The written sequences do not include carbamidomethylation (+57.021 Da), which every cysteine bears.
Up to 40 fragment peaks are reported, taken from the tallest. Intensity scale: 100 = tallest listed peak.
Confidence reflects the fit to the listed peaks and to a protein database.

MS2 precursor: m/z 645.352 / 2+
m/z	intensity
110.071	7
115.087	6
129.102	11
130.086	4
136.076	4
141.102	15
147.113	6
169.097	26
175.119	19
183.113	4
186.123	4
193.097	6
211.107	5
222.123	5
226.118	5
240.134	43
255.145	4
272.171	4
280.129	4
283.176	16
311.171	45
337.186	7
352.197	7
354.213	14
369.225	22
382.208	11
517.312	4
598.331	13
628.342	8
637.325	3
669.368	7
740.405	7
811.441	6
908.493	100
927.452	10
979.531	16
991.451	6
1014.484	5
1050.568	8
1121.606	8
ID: APAPAPAGGAAPSVR (0.90)
Monoisotopic mass: 1288.6888 Da
Explained intensity: 27%
Observed mass: 1288.689 Da
Peak labels:
- 175.119: y1
- 1050.568: y12
- 1121.606: y13
- 169.097: b2
- 240.134: b3
- 337.186: b4
- 222.123: b3-H2O
- 141.102: a2
- 226.118: internal PAG

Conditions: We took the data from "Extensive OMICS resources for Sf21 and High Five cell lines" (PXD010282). The study covers Spodoptera frugiperda and Trichoplusia ni. Protein cleavage by trypsin. The software merged each recognised isotope cluster into one peak at charge 1.